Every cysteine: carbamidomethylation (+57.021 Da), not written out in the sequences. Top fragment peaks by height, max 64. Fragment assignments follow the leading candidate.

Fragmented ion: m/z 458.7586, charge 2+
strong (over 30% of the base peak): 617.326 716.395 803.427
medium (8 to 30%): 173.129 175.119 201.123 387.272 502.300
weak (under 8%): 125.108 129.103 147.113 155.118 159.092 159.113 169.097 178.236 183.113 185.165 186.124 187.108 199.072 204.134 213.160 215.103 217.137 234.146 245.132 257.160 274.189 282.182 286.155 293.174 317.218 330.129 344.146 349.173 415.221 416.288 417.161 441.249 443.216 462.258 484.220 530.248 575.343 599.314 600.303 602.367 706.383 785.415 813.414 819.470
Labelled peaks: y(7)+ = 803.427 | y(6)+ = 716.395 | y(5)+ = 617.326 | y(4)+ = 502.300 | a(2)+ = 173.129 | y(3)+ = 387.272 | b(2)+ = 201.123 | y(1)+ = 175.119 | y(7)-H2O+ = 785.415 | internal-SV-CO = 159.113 | y(2)-NH3+ = 257.160 | internal-LV-CO = 185.165 | internal-SV = 187.108 | internal-DDL = 344.146 | y(2)+ = 274.189 | b(2)-H2O+ = 183.113 | internal-LV = 213.160 | b(3)-H2O+ = 282.182 | internal-VDD = 330.129 | internal-VDDL = 443.216 | b(4)+ = 415.221 | y(5)-NH3+ = 600.303 | internal-VD = 215.103 | internal-SVDD = 417.161 | b(5)+ = 530.248 | y(5)-H2O+ = 599.314 | internal-SV-H2O = 169.097
Best candidate: LSVDDLVR (0.99)
Formula: C39H69N11O14
Share of listed intensity explained: 84%
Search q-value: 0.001
Protein: Diamine acetyltransferase 2-like (LOC113493024, A0A7E5VE66)
Residues: 44-51
Organism: Trichoplusia ni
Neutral mass: 915.503 Da
Stretches of unproven order: none

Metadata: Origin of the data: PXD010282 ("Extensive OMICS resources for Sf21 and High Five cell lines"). The study covers Spodoptera frugiperda and Trichoplusia ni. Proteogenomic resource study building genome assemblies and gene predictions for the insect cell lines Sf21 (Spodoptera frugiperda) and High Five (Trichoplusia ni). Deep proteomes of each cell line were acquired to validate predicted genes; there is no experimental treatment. Sample details: strain: High Five; material: cells; extract: tryptic peptides, high pH reversed-phase prefractionated; method: MaxQuant Andromeda peak list, HCD FTMS. Protease for the digest: trypsin. Note that fragments of known charge are reported as if singly charged.